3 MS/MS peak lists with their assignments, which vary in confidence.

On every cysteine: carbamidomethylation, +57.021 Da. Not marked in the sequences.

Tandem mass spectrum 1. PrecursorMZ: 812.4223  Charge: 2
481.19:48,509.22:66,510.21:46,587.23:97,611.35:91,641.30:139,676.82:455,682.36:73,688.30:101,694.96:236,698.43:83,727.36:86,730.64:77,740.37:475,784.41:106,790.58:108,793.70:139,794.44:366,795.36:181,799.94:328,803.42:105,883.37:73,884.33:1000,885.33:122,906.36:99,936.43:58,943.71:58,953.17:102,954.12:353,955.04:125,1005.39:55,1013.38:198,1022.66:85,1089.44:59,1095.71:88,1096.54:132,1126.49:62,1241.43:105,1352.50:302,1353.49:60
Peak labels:
884.33: y8
1013.38: y9 +E
1126.49: y10 +L
1241.43: y11 +D
727.36: y13 2+ +LV
611.35: b6
740.37: b7 +E
481.19: b5-NH3
803.42: prec-H2O 2+
885.33: y8 isotope
Suggested sequence: AVLVDLEPGTM[Oxidation]DSVR[Label:13C(6)]
Probability correct: 0.85
Calculated mass: 1622.8281 Da; Precursor error: +1.2 ppm; Backbone bonds with an ion: 5 of 14; Measured neutral mass: 1622.830 Da

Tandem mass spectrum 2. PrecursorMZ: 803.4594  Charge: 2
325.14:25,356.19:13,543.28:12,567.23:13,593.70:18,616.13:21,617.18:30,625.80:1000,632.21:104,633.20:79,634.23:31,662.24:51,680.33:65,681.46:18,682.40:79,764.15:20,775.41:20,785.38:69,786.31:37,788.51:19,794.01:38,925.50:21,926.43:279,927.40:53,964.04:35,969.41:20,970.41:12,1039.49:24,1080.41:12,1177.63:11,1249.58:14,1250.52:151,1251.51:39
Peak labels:
926.43: y7
1039.49: y8 +I
1250.52: y10 +PN
625.80: y10 2+
567.23: b5
680.33: b6 +I
662.24: b6-H2O
681.46: b6 isotope
927.40: y7 isotope
1251.51: y10 isotope
Suggested sequence: ELIPNIPFQM[Oxidation]LLR[Label:13C(6)]
Probability correct: 0.80
Measured neutral mass: 1604.904 Da

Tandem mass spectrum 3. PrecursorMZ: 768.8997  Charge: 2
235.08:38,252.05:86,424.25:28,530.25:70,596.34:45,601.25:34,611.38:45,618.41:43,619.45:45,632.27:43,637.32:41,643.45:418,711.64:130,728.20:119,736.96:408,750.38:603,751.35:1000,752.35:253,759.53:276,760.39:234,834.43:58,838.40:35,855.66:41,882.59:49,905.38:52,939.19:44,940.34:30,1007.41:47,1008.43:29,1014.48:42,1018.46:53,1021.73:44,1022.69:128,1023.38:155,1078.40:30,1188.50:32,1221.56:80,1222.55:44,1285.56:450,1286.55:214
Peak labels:
530.25: y4
905.38: y7 +LM[Oxidation]D
1018.46: y8 +L
1188.50: y10 +GL
1285.56: y11 +P
643.45: y11 2+
711.64: y12 2+ +H
252.05: b2 +NH
632.27: b6
1007.41: b9 +LM[Oxidation]D
235.08: b2-NH3
728.20: b7-NH3
1008.43: b9 isotope
1286.55: y11 isotope
Suggested sequence: NHPGLLLM[Oxidation]DTTFR[Label:13C(6)]
Probability correct: 0.99
Calculated mass: 1535.7862 Da; Precursor error: -0.9 ppm; Backbone bonds with an ion: 6 of 12; Measured neutral mass: 1535.785 Da

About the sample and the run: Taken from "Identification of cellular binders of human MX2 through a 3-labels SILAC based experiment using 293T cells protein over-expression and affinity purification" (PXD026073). The sample under study is from Homo sapiens. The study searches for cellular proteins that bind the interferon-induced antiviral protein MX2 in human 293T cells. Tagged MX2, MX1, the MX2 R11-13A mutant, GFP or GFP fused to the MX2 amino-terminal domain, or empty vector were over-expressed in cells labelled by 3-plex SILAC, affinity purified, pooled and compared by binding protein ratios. The proteins had been digested by trypsin. Mass spectrometer used: LTQ Orbitrap Velos. Fragment m/z values are accurate only to about 0.5.